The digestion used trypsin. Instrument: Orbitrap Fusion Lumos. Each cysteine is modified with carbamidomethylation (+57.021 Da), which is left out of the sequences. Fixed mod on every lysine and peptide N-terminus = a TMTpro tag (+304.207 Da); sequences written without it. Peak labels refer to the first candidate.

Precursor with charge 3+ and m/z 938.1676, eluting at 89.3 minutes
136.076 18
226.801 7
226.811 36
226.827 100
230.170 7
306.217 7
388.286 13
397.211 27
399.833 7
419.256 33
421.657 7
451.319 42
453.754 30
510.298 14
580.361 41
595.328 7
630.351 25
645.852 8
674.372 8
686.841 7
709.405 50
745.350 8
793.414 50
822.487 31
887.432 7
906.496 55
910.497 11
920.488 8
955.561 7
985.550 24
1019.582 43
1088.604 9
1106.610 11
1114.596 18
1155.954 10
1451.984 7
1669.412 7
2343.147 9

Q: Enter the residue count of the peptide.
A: 19 amino acid residues.

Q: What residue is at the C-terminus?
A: K, lysine.

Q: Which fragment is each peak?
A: 451.319 [y1 +K], 580.361 [y2 +E], 709.405 [y3 +E], 822.487 [y4 +L], 985.550 [y5 +Y], 1114.596 [y6 +E], 419.256 [b1 +N], 630.351 [b3 +PN], 793.414 [b4 +Y], 906.496 [b5 +L], 1019.582 [b6 +I], 1106.610 [b7 +S], 1088.604 [b7-H2O], 136.076 [imm(Y)]

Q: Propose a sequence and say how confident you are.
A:
* NPNYLISTTGGYLEYLEEK - 0.99